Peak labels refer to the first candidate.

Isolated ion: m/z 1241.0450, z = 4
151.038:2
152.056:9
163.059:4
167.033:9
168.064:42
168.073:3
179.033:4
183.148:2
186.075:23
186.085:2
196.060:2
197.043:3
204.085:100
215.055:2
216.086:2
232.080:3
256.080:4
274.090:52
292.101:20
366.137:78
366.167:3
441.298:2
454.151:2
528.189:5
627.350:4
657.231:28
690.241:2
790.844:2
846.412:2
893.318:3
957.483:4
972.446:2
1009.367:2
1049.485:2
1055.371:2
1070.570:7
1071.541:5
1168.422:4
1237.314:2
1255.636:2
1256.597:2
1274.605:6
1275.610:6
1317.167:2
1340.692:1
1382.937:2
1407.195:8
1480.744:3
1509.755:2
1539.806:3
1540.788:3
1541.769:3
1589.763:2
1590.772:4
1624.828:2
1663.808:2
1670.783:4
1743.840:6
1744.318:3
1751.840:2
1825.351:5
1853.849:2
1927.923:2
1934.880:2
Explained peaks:
mz,ion
168.064,HexNAc-2H2O oxonium
186.075,HexNAc-H2O oxonium
204.085,HexNAc oxonium
366.137,HexHexNAc oxonium
528.189,Hex2HexNAc oxonium
627.350,b6
846.412,y8
957.483,b9
1070.570,b10
1071.541,y10
1255.636,y12
1407.195,Y1(2+)
1539.806,b15
1540.788,y15
1589.763,Y3(2+)
1670.783,Y4(2+)
1751.840,Y5(2+)
Best candidate: MATPLLMQALPMGALPQGPMQNATK carrying about 2351 Da of N-glycan of unsettled composition - high
Precursor neutral mass: 4960.151 Da

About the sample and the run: The protein sample was treated with trypsin for digestion. The peptide ions were fragmented by HCD.